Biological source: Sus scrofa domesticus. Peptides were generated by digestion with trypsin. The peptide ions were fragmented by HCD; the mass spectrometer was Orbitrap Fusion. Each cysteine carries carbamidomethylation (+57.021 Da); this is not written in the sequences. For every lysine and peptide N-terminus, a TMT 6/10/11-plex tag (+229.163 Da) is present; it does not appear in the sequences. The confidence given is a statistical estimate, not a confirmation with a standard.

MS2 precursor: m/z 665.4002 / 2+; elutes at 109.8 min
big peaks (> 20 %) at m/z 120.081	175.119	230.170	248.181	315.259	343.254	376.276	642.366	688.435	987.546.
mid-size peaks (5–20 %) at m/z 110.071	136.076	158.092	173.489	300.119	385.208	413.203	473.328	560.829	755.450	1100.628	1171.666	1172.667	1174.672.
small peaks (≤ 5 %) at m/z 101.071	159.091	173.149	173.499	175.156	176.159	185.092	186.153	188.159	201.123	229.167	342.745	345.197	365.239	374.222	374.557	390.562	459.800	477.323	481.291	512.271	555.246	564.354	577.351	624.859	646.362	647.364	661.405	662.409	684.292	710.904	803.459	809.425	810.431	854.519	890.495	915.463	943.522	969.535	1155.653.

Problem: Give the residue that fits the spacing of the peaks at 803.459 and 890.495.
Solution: The peaks are 87.036 apart, matching serine (S) with residue mass 87.032.

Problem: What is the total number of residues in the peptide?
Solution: 10 amino acid residues.

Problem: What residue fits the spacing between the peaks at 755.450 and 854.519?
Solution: The gap amounts to 99.069; the matching residue is valine (V) at residue mass 99.068.

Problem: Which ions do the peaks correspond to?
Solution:
230.170	cleaved tag
987.546	y9
343.254	b1
315.259	a1
175.119	y1
688.435	y6
642.366	b4
755.450	b5
300.119	int. PSD
413.203	int. PSDI
158.092	y1-17
854.519	b6
890.495	y8
969.535	y9-18
512.271	int. PSDIV
803.459	y7

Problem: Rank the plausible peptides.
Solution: LPSDIVTTVR
P(correct): 0.99

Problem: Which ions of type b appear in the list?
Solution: b1, b4, b5 and b6.

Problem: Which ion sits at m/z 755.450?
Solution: m/z 755.450 is labelled b5, which refers to the first 5 residues (LPSDI), charge 1+.

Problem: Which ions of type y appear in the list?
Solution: y1, y6, y7, y8 and y9.

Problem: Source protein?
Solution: Ornithine aminotransferase, mitochondrial (OAT, A0A8D1ZZH0), residues 414 to 423; the same sequence is also encoded elsewhere (other genes: 6).